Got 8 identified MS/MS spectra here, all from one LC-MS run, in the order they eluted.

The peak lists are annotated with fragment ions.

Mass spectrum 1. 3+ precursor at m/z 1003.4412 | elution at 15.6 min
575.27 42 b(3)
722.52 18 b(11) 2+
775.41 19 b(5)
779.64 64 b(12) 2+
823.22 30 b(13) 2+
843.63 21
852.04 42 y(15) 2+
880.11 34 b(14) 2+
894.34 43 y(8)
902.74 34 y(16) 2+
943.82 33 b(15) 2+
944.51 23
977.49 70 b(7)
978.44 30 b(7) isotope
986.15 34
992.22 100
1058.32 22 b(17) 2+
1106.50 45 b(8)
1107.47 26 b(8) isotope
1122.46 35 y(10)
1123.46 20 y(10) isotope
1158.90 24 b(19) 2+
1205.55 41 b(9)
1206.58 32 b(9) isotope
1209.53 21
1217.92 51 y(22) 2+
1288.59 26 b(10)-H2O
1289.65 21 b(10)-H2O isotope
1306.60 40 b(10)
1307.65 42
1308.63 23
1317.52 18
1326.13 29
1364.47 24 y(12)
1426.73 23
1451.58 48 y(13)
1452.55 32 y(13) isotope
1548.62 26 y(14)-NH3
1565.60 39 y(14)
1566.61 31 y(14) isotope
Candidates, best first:
- (+229.16)-ETDSLSDEVTHNSNQNNSNC(+57.02)SSPSR 0.99

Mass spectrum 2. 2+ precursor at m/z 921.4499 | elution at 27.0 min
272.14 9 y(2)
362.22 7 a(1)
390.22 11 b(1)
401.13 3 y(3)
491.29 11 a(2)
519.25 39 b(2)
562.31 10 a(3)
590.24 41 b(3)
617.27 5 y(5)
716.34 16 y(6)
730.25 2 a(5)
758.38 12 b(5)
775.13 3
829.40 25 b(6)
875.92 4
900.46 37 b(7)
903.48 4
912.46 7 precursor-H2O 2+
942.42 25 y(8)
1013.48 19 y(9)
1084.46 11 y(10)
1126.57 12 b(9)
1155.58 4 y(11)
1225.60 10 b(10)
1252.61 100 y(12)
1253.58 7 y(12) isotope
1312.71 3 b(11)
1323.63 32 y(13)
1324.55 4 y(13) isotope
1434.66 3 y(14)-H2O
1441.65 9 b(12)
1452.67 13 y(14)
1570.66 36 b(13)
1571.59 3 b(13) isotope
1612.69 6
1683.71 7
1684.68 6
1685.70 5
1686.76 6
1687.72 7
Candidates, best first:
- (+229.16)-C(+57.02)EAPAAAPEVSEEPR 0.99

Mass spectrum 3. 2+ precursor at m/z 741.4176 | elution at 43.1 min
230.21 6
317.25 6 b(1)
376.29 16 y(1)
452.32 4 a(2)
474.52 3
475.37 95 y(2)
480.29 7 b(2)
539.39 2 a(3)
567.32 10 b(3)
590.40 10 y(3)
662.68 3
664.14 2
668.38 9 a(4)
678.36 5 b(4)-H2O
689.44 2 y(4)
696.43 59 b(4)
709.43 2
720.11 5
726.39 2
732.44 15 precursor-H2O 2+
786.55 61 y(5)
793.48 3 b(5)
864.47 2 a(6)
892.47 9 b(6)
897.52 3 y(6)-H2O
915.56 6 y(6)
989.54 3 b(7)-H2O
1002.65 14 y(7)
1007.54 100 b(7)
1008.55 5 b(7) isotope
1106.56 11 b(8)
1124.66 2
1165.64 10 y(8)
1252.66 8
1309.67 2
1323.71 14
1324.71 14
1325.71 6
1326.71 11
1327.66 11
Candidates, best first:
- (+229.16)-SYSEPVDVK(+229.16) 0.99

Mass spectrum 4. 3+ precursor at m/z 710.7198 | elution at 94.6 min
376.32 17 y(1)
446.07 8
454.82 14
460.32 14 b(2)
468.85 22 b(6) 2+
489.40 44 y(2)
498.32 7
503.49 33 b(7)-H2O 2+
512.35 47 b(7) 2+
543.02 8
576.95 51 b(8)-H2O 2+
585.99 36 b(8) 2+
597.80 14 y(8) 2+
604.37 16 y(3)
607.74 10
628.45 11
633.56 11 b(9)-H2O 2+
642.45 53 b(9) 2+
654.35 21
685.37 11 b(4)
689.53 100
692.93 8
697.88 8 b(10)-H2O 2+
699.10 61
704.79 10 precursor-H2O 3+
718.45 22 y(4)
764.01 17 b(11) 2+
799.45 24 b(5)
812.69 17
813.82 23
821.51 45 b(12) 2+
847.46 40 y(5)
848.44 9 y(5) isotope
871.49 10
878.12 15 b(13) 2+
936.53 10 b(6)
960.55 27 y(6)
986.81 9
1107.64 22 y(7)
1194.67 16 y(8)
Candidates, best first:
- (+229.16)-VMPQNHSFLENDLK(+229.16) 0.99

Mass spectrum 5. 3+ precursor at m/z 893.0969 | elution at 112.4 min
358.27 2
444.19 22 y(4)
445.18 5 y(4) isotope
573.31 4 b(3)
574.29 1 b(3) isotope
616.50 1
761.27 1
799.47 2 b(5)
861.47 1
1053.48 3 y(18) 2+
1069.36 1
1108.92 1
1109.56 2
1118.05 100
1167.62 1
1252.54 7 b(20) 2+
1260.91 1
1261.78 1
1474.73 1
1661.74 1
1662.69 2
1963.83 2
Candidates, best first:
- (+229.16)-DIDLIC(+57.02)SNALEYNPDRDPGDR 0.90

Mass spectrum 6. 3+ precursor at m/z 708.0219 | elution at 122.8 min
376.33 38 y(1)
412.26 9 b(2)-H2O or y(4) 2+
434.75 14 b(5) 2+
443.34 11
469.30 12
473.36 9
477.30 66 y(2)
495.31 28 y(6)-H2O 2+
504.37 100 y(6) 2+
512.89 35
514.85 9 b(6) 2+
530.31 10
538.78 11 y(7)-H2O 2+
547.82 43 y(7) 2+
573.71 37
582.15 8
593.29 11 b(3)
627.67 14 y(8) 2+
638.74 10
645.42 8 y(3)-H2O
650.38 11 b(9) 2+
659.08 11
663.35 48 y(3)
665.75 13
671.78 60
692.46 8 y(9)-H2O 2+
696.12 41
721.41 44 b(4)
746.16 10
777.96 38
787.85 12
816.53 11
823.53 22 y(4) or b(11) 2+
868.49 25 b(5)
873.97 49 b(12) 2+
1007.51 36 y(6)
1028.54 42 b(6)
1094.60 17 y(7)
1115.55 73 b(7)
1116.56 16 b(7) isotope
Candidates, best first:
- (+229.16)-TVYQFC(+57.02)SPSC(+57.02)WTK(+229.16) 0.99

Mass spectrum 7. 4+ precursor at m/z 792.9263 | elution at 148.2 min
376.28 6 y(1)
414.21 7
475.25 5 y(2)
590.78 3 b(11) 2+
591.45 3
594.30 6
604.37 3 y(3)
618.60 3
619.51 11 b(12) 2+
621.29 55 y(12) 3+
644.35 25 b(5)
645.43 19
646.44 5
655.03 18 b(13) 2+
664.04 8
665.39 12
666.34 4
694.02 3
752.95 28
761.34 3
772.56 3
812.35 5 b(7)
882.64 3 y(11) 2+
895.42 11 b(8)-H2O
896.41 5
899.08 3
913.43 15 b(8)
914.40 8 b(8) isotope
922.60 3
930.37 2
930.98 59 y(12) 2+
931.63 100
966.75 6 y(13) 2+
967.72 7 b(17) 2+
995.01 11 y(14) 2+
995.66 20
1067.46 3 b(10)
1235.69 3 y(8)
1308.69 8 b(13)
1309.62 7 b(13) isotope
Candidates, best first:
- (+42.01)-M(+15.99)FHGIPATPGIGAPGNK(+229.16)PELYEEVK(+229.16) 0.99

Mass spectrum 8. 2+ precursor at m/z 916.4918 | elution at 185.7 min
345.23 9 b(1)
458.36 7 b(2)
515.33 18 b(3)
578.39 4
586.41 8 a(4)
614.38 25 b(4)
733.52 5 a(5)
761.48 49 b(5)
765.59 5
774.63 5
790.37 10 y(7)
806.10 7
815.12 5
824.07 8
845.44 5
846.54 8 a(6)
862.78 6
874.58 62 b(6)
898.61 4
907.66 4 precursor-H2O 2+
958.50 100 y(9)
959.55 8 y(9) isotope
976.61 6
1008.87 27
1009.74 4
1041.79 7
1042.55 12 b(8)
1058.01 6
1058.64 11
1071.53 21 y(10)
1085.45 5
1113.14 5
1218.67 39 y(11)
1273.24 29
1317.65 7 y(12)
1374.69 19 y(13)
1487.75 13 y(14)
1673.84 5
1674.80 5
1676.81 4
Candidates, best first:
- (+229.16)-DLGVFIPAPMAQGMR 0.99

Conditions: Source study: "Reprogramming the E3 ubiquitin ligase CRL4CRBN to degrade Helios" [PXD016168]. The sample is from Homo sapiens. Experimental condition: run type: fraction series; strain: Jurkat; material: cells; health: T-cell acute lymphoblastic leukemia cell line; time: 4 hours; tmt channels: vehicle (DMSO) x3, ALV1 1 µM, ALV2 1 µM; fraction: 3. The digest was prepared with trypsin. Acquisition: CID on Orbitrap Fusion Lumos. Fragments were measured at unit resolution, so match them within 0.5 m/z.